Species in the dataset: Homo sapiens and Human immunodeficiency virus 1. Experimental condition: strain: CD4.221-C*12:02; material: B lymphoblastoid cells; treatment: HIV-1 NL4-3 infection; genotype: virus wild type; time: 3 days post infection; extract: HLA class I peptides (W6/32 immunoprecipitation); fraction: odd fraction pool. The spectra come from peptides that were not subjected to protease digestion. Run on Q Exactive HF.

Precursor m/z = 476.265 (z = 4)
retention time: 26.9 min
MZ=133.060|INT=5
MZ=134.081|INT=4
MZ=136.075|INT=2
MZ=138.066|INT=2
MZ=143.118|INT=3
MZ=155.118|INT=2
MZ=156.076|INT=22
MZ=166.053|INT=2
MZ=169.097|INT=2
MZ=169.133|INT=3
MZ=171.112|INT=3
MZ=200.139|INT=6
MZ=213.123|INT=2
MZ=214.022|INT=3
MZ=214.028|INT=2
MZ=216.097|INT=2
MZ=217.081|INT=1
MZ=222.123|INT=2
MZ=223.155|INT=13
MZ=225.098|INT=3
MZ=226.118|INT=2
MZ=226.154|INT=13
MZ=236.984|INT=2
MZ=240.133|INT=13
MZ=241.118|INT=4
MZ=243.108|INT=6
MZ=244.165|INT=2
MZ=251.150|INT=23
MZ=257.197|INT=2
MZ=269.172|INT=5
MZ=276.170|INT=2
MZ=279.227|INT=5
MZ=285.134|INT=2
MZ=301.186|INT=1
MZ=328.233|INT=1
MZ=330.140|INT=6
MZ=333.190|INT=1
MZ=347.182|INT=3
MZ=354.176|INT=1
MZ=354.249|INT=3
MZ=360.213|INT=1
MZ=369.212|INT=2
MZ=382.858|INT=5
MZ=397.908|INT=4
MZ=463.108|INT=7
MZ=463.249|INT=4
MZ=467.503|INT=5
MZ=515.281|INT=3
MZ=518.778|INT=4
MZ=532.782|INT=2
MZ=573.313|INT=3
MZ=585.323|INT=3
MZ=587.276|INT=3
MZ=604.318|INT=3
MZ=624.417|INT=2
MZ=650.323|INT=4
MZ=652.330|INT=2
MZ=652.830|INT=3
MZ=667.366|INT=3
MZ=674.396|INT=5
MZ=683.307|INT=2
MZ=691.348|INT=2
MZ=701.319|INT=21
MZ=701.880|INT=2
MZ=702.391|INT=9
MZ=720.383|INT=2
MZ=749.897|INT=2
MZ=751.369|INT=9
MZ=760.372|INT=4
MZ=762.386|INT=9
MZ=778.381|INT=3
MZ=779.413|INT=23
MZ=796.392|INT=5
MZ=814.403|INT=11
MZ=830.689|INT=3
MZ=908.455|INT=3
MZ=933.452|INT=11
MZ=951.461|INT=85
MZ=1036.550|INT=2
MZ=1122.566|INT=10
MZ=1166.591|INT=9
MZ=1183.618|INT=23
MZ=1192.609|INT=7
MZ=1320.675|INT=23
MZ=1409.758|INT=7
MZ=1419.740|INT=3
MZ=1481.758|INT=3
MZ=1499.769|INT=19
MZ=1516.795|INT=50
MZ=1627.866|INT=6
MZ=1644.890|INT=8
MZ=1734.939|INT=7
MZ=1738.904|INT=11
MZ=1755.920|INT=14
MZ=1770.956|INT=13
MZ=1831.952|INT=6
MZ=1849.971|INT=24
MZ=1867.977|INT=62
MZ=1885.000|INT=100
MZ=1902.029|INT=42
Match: KEKPVHFKEFRKNTN (very high, 99%)
Modified residues: none
Elemental formula: C86H136N26O23
Backbone bonds with an ion: 9 of 14
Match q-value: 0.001
From protein: Cell cycle progression protein 1 (CCPG1, Q9ULG6)
Protein's organism: Homo sapiens
Neutral mass: 1901.031 Da
Residues the ladder does not order: K1-E2, F10-T14
Matched peaks: y1 = 133.060 | y2-H2O = 216.097 | y2-NH3 = 217.081 | b2-H2O = 240.133 | b2-NH3 = 241.118 | y3-H2O = 330.140 | b6^2+ = 360.213 | b3-NH3 = 369.212 | y8^2+ = 518.778 | y10-NH3^2+ = 652.330 | b6-NH3 = 702.391 | y12-H2O^2+ = 749.897 | y6-NH3 = 762.386 | y6 = 779.413 | y7 = 908.455 | y8 = 1036.550 | y9-NH3 = 1166.591 | y9 = 1183.618 | y10 = 1320.675 | b11-NH3 = 1409.758 | y11 = 1419.740 | y12-NH3 = 1499.769 | y12 = 1516.795 | y13-NH3 = 1627.866 | y13 = 1644.890 | y14-H2O = 1755.920 | precursor = 1902.029
Further peaks fit a co-eluting peptide: HLNGSISSH/2 at m/z 476.24, with y1 = 156.076 | y2 = 243.108 | b2 = 251.150 | y6 = 587.276 | y7 = 701.319 | b8 = 796.392 | y8 = 814.403